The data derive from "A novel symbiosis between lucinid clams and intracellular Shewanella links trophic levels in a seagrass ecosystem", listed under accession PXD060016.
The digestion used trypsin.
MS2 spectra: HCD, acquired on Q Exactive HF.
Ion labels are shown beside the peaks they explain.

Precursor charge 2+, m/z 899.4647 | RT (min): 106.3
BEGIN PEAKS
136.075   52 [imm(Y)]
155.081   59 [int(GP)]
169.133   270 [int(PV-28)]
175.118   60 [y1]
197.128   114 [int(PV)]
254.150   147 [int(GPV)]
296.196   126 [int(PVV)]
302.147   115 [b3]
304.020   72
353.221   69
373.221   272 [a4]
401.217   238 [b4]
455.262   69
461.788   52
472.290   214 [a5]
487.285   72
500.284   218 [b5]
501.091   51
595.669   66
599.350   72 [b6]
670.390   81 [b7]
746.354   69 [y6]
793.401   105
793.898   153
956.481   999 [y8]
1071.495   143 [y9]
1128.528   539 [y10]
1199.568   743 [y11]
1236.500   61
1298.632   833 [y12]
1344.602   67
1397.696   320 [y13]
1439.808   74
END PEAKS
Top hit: FGPVVVAGDPLSSSFYR
P(correct): 99%
Molecular formula: C84H124N20O24
Theoretical neutral mass: 1796.9097 Da
Share of listed intensity explained: 86%
Backbone bonds with an ion: 9 of 16
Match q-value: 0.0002
Stretches of unproven order: F1-P3, P10-L11, S12-Y16